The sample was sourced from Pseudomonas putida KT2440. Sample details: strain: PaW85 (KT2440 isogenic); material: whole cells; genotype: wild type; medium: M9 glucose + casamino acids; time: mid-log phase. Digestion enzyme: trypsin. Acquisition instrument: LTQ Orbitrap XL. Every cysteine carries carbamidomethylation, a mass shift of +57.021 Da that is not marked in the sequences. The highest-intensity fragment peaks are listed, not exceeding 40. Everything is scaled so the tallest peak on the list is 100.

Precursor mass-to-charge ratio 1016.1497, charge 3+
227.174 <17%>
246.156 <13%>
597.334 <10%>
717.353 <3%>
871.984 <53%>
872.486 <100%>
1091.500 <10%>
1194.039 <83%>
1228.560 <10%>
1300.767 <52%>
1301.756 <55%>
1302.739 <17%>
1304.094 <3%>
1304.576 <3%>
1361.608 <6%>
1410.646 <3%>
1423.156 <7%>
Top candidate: ILVNGYPTGVEVCDAMVHGGPYPATSDAR
Match confidence: likely, 75%
Other candidates: LLVNGYPTGVEVCDAMVHGGPYPATSDAR (unlikely, 10%)
Precursor neutral mass: 3045.427 Da
Ions assigned (best match): 1194.039 y23++, 227.174 b2, 246.156 y2, 1228.560 y12, 1091.500 y11, 1304.094 y25++, 717.353 y7, 1410.646 y27++